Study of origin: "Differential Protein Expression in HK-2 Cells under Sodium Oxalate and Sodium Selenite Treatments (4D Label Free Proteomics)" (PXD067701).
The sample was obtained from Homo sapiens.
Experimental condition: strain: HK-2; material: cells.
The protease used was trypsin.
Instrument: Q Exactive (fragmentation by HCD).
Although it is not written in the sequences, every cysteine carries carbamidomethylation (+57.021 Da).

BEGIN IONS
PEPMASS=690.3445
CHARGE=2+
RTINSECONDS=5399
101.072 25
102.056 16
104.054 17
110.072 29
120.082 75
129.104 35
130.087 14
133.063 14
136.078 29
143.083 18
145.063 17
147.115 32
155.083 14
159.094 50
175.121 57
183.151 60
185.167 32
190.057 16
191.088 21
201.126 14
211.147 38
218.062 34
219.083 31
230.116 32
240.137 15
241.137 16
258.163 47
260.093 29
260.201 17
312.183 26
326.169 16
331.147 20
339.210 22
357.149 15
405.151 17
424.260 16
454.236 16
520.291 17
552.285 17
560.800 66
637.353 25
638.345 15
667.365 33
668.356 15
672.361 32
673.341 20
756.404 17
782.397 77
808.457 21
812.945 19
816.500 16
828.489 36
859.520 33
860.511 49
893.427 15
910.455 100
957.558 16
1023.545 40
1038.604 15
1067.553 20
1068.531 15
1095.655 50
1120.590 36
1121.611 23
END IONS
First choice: SGDPLQDFTLMR (confidence 99%)
PTMs: none
Chemical formula: C59H94N16O20S
Error: +14.0 ppm
Explained intensity: 36%
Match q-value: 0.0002
Observed mass: 1378.674 Da
Marked peaks:
175.12 y1
520.29 y4
667.37 y5
782.40 y6
910.46 y7
1023.55 y8
1120.59 y9
560.80 y9 2+
145.06 b2
260.09 b3
357.15 b4
893.43 y7-NH3
552.29 y9-NH3 2+
454.24 internal-DPLQ
101.07 immonium Q
104.05 immonium M
120.08 immonium F